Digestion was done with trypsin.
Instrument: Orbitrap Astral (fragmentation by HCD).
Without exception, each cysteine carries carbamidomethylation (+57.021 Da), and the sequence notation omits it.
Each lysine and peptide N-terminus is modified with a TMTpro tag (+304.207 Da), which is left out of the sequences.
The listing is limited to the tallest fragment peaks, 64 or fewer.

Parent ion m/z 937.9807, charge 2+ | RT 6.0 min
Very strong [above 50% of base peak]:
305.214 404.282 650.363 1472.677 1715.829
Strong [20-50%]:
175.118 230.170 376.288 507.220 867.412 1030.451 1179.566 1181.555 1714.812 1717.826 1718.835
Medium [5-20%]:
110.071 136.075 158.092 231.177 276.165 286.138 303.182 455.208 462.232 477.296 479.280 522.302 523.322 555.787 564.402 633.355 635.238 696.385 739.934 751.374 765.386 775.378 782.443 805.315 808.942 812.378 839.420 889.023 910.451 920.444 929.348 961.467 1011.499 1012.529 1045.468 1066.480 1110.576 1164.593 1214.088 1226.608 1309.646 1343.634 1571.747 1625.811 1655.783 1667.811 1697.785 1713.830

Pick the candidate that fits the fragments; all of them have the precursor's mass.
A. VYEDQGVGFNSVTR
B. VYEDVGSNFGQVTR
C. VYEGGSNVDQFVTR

C = VYEGGSNVDQFVTR. b and y ions matched to peaks: 5 for A, 5 for B and 10 for C.

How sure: firm
Assigned peaks: Imm-Y 136.08; y1-NH3 158.09; y1 175.12; y2 276.17; whole tag 305.21; a1 376.29; b1 404.28; y4 522.30; y5 650.36; b3 696.39; y6 765.39; y8-NH3 961.47; b7 1011.50; b8 1110.58; y11 1179.57